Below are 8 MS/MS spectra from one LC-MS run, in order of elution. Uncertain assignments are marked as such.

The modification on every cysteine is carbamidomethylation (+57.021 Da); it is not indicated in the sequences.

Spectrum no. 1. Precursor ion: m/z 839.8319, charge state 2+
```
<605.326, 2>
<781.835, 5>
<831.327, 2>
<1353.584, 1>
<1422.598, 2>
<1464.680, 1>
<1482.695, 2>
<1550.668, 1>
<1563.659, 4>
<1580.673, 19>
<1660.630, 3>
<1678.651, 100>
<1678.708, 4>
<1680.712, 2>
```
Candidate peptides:
1. ASS[Phospho]HS[Phospho]SQTQGGGSVTK (prob. 15%)
2. ASS[Phospho]HSS[Phospho]QTQGGGSVTK (prob. 15%)
3. ASS[Phospho]HSSQT[Phospho]QGGGSVTK (prob. 5%)
4. AS[Phospho]SHS[Phospho]SQTQGGGSVTK (prob. 5%)
Precursor neutral mass: 1677.649 Da
Peak identities (first sequence):
```
<605.326, 2> y7+
<781.835, 5> ?
<831.327, 2> precursor-NH3++
<1353.584, 1> y13+
<1422.598, 2> y14-H3PO4+
<1464.680, 1> ?
<1482.695, 2> ?
<1550.668, 1> ?
<1563.659, 4> ?
<1580.673, 19> ?
<1660.630, 3> ?
<1678.651, 100> precursor+
<1678.708, 4> ?
<1680.712, 2> ?
```

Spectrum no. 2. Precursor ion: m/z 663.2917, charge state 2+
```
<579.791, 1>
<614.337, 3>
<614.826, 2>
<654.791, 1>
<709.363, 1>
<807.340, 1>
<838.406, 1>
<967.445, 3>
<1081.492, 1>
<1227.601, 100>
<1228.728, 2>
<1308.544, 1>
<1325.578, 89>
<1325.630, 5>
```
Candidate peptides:
1. S[Phospho]REPTGVEENK (prob. 85%)
2. SREPT[Phospho]GVEENK (prob. 5%)
Calculated mass: 1324.5660 Da
Mass error: +2.1 ppm
Backbone bonds with an ion: 2 of 10
Precursor neutral mass: 1324.569 Da
Stretches of unproven order: R2-V7, E8-K11
Peak identities (first sequence):
```
<579.791, 1> y10++
<614.337, 3> ?
<614.826, 2> ?
<654.791, 1> ?
<709.363, 1> b7-H3PO4+
<807.340, 1> b7+
<838.406, 1> b8-H3PO4+
<967.445, 3> b9-H3PO4+
<1081.492, 1> b10-H3PO4+
<1227.601, 100> ?
<1228.728, 2> ?
<1308.544, 1> ?
<1325.578, 89> precursor+
<1325.630, 5> ?
```

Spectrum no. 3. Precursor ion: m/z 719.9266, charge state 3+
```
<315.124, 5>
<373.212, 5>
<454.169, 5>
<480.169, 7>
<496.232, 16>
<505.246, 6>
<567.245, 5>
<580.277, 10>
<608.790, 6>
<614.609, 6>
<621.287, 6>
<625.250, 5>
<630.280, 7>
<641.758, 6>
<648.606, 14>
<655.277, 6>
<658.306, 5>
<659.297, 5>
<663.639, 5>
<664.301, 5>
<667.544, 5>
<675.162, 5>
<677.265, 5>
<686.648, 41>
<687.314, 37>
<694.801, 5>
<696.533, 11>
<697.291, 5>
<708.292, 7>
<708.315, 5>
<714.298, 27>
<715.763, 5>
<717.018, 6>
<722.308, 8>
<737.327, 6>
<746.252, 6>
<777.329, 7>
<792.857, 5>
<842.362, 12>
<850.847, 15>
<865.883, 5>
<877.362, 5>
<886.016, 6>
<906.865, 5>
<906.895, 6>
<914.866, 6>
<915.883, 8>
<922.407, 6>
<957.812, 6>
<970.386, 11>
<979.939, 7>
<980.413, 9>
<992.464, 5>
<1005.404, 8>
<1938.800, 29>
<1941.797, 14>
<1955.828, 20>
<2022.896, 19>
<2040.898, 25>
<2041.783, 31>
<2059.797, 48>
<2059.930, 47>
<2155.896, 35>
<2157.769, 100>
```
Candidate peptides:
1. HIVSNDSSDS[Phospho]DDES[Phospho]HEPK (prob. 20%)
2. HIVSNDSS[Phospho]DSDDES[Phospho]HEPK (prob. 10%)
3. HIVS[Phospho]NDSSDSDDES[Phospho]HEPK (prob. 10%)
4. HIVSNDS[Phospho]SDSDDES[Phospho]HEPK (prob. 5%)
Precursor neutral mass: 2156.758 Da
Peak identities (first sequence):
```
<315.124, 5> ?
<373.212, 5> y3+
<454.169, 5> ?
<480.169, 7> ?
<496.232, 16> ?
<505.246, 6> ?
<567.245, 5> ?
<580.277, 10> ?
<608.790, 6> ?
<614.609, 6> ?
<621.287, 6> ?
<625.250, 5> ?
<630.280, 7> ?
<641.758, 6> ?
<648.606, 14> ?
<655.277, 6> ?
<658.306, 5> ?
<659.297, 5> ?
<663.639, 5> ?
<664.301, 5> ?
<667.544, 5> ?
<675.162, 5> ?
<677.265, 5> y5+
<686.648, 41> ?
<687.314, 37> ?
<694.801, 5> ?
<696.533, 11> ?
<697.291, 5> ?
<708.292, 7> ?
<708.315, 5> ?
<714.298, 27> ?
<715.763, 5> ?
<717.018, 6> ?
<722.308, 8> ?
<737.327, 6> ?
<746.252, 6> ?
<777.329, 7> ?
<792.857, 5> ?
<842.362, 12> ?
<850.847, 15> ?
<865.883, 5> ?
<877.362, 5> ?
<886.016, 6> ?
<906.865, 5> ?
<906.895, 6> ?
<914.866, 6> ?
<915.883, 8> ?
<922.407, 6> ?
<957.812, 6> b16++
<970.386, 11> ?
<979.939, 7> ?
<980.413, 9> ?
<992.464, 5> ?
<1005.404, 8> ?
<1938.800, 29> ?
<1941.797, 14> ?
<1955.828, 20> ?
<2022.896, 19> ?
<2040.898, 25> ?
<2041.783, 31> ?
<2059.797, 48> ?
<2059.930, 47> ?
<2155.896, 35> ?
<2157.769, 100> precursor+
```

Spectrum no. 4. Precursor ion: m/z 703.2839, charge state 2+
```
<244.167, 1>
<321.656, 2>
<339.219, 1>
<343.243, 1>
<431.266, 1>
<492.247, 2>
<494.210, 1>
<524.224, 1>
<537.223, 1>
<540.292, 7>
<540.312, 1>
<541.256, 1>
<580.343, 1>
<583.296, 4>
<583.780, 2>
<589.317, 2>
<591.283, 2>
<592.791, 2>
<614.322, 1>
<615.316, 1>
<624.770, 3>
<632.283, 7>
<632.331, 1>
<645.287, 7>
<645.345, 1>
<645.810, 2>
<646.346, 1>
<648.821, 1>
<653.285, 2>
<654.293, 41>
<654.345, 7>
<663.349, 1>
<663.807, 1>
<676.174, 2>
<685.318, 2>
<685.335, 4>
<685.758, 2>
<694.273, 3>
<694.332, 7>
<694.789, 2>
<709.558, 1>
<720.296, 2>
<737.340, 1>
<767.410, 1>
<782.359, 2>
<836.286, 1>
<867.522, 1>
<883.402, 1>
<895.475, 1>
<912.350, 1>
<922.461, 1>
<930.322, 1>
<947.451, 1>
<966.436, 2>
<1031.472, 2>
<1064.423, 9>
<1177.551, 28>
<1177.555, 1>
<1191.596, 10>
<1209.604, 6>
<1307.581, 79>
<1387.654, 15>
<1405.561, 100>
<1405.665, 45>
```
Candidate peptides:
1. RIS[Phospho]GPECTT[Phospho]PK (prob. 80%)
2. RIS[Phospho]GPECT[Phospho]TPK (prob. 10%)
Precursor neutral mass: 1404.553 Da
Peak identities (first sequence):
```
<244.167, 1> y2+
<321.656, 2> ?
<339.219, 1> b3-H3PO4+
<343.243, 1> ?
<431.266, 1> ?
<492.247, 2> ?
<494.210, 1> b4+
<524.224, 1> ?
<537.223, 1> ?
<540.292, 7> ?
<540.312, 1> ?
<541.256, 1> ?
<580.343, 1> ?
<583.296, 4> ?
<583.780, 2> ?
<589.317, 2> ?
<591.283, 2> ?
<592.791, 2> ?
<614.322, 1> ?
<615.316, 1> ?
<624.770, 3> ?
<632.283, 7> ?
<632.331, 1> ?
<645.287, 7> ?
<645.345, 1> ?
<645.810, 2> ?
<646.346, 1> ?
<648.821, 1> ?
<653.285, 2> ?
<654.293, 41> precursor-H3PO4++
<654.345, 7> ?
<663.349, 1> ?
<663.807, 1> ?
<676.174, 2> ?
<685.318, 2> ?
<685.335, 4> ?
<685.758, 2> ?
<694.273, 3> precursor-H2O++
<694.332, 7> ?
<694.789, 2> ?
<709.558, 1> ?
<720.296, 2> b6+
<737.340, 1> ?
<767.410, 1> ?
<782.359, 2> b7-H3PO4+
<836.286, 1> ?
<867.522, 1> ?
<883.402, 1> b8-H3PO4+
<895.475, 1> ?
<912.350, 1> y7+
<922.461, 1> ?
<930.322, 1> ?
<947.451, 1> ?
<966.436, 2> ?
<1031.472, 2> ?
<1064.423, 9> b9-H3PO4+
<1177.551, 28> ?
<1177.555, 1> ?
<1191.596, 10> ?
<1209.604, 6> ?
<1307.581, 79> ?
<1387.654, 15> ?
<1405.561, 100> precursor+
<1405.665, 45> ?
```

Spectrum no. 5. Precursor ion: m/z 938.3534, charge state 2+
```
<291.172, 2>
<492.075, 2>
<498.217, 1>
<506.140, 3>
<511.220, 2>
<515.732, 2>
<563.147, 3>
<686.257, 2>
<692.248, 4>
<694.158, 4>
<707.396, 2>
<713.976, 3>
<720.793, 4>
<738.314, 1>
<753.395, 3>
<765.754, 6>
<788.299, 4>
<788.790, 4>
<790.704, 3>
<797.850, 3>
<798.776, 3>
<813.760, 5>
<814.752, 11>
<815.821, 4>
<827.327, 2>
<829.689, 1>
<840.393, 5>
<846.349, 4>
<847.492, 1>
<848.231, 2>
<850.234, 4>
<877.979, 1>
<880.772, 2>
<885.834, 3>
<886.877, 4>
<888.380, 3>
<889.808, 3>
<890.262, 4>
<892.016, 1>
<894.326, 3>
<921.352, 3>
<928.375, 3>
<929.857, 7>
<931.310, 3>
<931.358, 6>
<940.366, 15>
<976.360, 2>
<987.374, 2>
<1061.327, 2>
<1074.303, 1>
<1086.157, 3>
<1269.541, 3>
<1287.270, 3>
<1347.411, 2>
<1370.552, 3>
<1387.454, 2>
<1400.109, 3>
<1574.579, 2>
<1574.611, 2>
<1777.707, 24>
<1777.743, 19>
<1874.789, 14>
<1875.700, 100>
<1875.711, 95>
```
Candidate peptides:
1. GGHSS[Phospho]VSTESESSSFHSS (prob. 35%)
2. GGHS[Phospho]SVSTESESSSFHSS (prob. 15%)
Precursor neutral mass: 1874.692 Da
Peak identities (first sequence):
```
<291.172, 2> ?
<492.075, 2> ?
<498.217, 1> ?
<506.140, 3> b5+
<511.220, 2> ?
<515.732, 2> ?
<563.147, 3> ?
<686.257, 2> ?
<692.248, 4> b7+
<694.158, 4> ?
<707.396, 2> ?
<713.976, 3> ?
<720.793, 4> ?
<738.314, 1> y7+
<753.395, 3> ?
<765.754, 6> ?
<788.299, 4> ?
<788.790, 4> ?
<790.704, 3> ?
<797.850, 3> ?
<798.776, 3> ?
<813.760, 5> ?
<814.752, 11> ?
<815.821, 4> ?
<827.327, 2> ?
<829.689, 1> ?
<840.393, 5> ?
<846.349, 4> ?
<847.492, 1> ?
<848.231, 2> ?
<850.234, 4> ?
<877.979, 1> ?
<880.772, 2> ?
<885.834, 3> b17++
<886.877, 4> ?
<888.380, 3> ?
<889.808, 3> ?
<890.262, 4> ?
<892.016, 1> ?
<894.326, 3> ?
<921.352, 3> ?
<928.375, 3> ?
<929.857, 7> precursor-NH3++
<931.310, 3> ?
<931.358, 6> ?
<940.366, 15> ?
<976.360, 2> ?
<987.374, 2> ?
<1061.327, 2> ?
<1074.303, 1> ?
<1086.157, 3> ?
<1269.541, 3> ?
<1287.270, 3> ?
<1347.411, 2> ?
<1370.552, 3> y13+
<1387.454, 2> ?
<1400.109, 3> ?
<1574.579, 2> ?
<1574.611, 2> ?
<1777.707, 24> ?
<1777.743, 19> ?
<1874.789, 14> ?
<1875.700, 100> ?
<1875.711, 95> precursor+
```

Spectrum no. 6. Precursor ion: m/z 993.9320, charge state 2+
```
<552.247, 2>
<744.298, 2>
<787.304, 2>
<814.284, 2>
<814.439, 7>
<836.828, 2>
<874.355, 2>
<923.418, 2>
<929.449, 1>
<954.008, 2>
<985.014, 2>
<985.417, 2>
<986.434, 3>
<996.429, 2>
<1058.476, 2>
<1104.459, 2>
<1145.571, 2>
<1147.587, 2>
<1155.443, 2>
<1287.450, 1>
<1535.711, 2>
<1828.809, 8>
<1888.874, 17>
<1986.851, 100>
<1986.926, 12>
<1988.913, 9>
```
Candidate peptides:
1. S[Phospho]ASQDCIETTPGAQEGKK (prob. 40%)
2. SAS[Phospho]QDCIETTPGAQEGKK (prob. 15%)
Precursor neutral mass: 1985.849 Da
Peak identities (first sequence):
```
<552.247, 2> ?
<744.298, 2> b7-H3PO4+
<787.304, 2> ?
<814.284, 2> ?
<814.439, 7> y8+
<836.828, 2> ?
<874.355, 2> ?
<923.418, 2> ?
<929.449, 1> ?
<954.008, 2> ?
<985.014, 2> ?
<985.417, 2> precursor-NH3++
<986.434, 3> ?
<996.429, 2> ?
<1058.476, 2> ?
<1104.459, 2> ?
<1145.571, 2> y11+
<1147.587, 2> ?
<1155.443, 2> ?
<1287.450, 1> ?
<1535.711, 2> ?
<1828.809, 8> ?
<1888.874, 17> ?
<1986.851, 100> precursor+
<1986.926, 12> ?
<1988.913, 9> ?
```

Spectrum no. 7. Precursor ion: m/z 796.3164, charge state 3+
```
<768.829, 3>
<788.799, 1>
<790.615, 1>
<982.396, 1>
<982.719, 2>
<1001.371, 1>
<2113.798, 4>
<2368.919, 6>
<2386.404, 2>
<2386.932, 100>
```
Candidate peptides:
1. GSQIDSHSSNSNY[Phospho]HDSWETR (prob. 15%)
2. GSQIDSHSSNSNYHDS[Phospho]WETR (prob. 10%)
3. GSQIDSHSSNS[Phospho]NYHDSWETR (prob. 5%)
4. GSQIDSHS[Phospho]SNSNYHDSWETR (prob. 5%)
Precursor neutral mass: 2385.927 Da
Peak identities (first sequence):
```
<768.829, 3> ?
<788.799, 1> b14-H2O++
<790.615, 1> ?
<982.396, 1> ?
<982.719, 2> ?
<1001.371, 1> y16++
<2113.798, 4> ?
<2368.919, 6> ?
<2386.404, 2> ?
<2386.932, 100> precursor+
```

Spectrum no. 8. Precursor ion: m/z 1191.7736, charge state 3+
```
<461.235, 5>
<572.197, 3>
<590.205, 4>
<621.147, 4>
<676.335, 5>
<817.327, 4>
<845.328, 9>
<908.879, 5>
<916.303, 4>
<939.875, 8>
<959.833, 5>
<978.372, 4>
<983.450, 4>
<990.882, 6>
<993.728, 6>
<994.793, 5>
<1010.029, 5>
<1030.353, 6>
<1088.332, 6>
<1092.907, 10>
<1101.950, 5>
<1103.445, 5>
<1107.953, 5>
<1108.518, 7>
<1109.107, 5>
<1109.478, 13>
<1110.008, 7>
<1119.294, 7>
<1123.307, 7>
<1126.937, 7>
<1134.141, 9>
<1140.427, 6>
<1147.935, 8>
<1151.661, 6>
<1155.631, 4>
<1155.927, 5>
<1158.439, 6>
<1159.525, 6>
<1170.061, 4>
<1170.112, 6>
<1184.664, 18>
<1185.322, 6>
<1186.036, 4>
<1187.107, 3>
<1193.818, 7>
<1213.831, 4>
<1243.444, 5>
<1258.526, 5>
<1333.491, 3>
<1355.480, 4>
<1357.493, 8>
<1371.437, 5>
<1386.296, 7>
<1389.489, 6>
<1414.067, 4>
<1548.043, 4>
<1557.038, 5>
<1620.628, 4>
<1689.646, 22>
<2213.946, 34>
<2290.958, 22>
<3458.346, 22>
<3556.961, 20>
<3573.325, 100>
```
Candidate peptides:
1. EGGGDSSASS[Phospho]PTEEEQEQGEIGACS[Phospho]DEGTAQEGK (prob. 20%)
2. EGGGDSSASS[Phospho]PTEEEQEQGEIGACSDEGT[Phospho]AQEGK (prob. 20%)
3. EGGGDSSAS[Phospho]SPTEEEQEQGEIGACS[Phospho]DEGTAQEGK (prob. 5%)
4. EGGGDSSAS[Phospho]SPTEEEQEQGEIGACSDEGT[Phospho]AQEGK (prob. 5%)
Precursor neutral mass: 3572.299 Da
Peak identities (first sequence):
```
<461.235, 5> y4+
<572.197, 3> b7-H2O+
<590.205, 4> b7+
<621.147, 4> ?
<676.335, 5> ?
<817.327, 4> ?
<845.328, 9> ?
<908.879, 5> ?
<916.303, 4> ?
<939.875, 8> ?
<959.833, 5> ?
<978.372, 4> ?
<983.450, 4> ?
<990.882, 6> ?
<993.728, 6> ?
<994.793, 5> ?
<1010.029, 5> ?
<1030.353, 6> ?
<1088.332, 6> ?
<1092.907, 10> y20-H2O++
<1101.950, 5> y20++
<1103.445, 5> ?
<1107.953, 5> ?
<1108.518, 7> ?
<1109.107, 5> ?
<1109.478, 13> ?
<1110.008, 7> ?
<1119.294, 7> ?
<1123.307, 7> ?
<1126.937, 7> ?
<1134.141, 9> ?
<1140.427, 6> ?
<1147.935, 8> ?
<1151.661, 6> ?
<1155.631, 4> ?
<1155.927, 5> ?
<1158.439, 6> ?
<1159.525, 6> ?
<1170.061, 4> ?
<1170.112, 6> ?
<1184.664, 18> ?
<1185.322, 6> ?
<1186.036, 4> ?
<1187.107, 3> ?
<1193.818, 7> ?
<1213.831, 4> ?
<1243.444, 5> y11-H2O+
<1258.526, 5> ?
<1333.491, 3> ?
<1355.480, 4> ?
<1357.493, 8> ?
<1371.437, 5> b14+
<1386.296, 7> ?
<1389.489, 6> y13+
<1414.067, 4> ?
<1548.043, 4> ?
<1557.038, 5> ?
<1620.628, 4> ?
<1689.646, 22> ?
<2213.946, 34> ?
<2290.958, 22> ?
<3458.346, 22> ?
<3556.961, 20> ?
<3573.325, 100> ?
```

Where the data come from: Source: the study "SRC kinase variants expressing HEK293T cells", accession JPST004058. The sample originates from Homo sapiens. Lysate digested with EasyPep Mini kit; phosphopeptides enriched with High-Select TiO2 kit; LC-MS/MS. Recorded for this sample: strain: HEK293T; material: cell lysate; extract: TiO2 phosphopeptide enrichment. Digestion was done with trypsin.